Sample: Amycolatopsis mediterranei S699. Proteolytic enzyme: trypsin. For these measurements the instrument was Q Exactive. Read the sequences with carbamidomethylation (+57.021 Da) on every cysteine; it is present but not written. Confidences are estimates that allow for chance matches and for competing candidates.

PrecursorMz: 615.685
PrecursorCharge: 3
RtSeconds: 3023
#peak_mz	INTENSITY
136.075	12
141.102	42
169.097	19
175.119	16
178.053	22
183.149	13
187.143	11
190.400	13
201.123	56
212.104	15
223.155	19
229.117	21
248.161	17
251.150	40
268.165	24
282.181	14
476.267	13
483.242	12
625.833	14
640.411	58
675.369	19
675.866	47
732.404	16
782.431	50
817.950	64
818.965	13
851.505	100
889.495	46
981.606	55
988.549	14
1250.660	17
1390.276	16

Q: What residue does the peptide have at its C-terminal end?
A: Arginine [R].

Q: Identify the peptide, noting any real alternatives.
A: LPATLVFDHPNPLALAR - firm

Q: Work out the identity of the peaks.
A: 175.119 -> y1 | 640.411 -> y6 | 851.505 -> y8 | 1250.660 -> y11 | 625.833 -> y11++ | 675.369 -> y12++ | 782.431 -> y14++ | 817.950 -> y15++ | 282.181 -> b3 | 183.149 -> a2 | 141.102 -> internal PA-CO | 169.097 -> internal PA | 212.104 -> internal PN

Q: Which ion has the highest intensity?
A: The signal at m/z 851.505 corresponds to y8, namely the last 8 residues (PNPLALAR), charge 1+.

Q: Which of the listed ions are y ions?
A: y1, y6, y8, y11, y12, y14 and y15.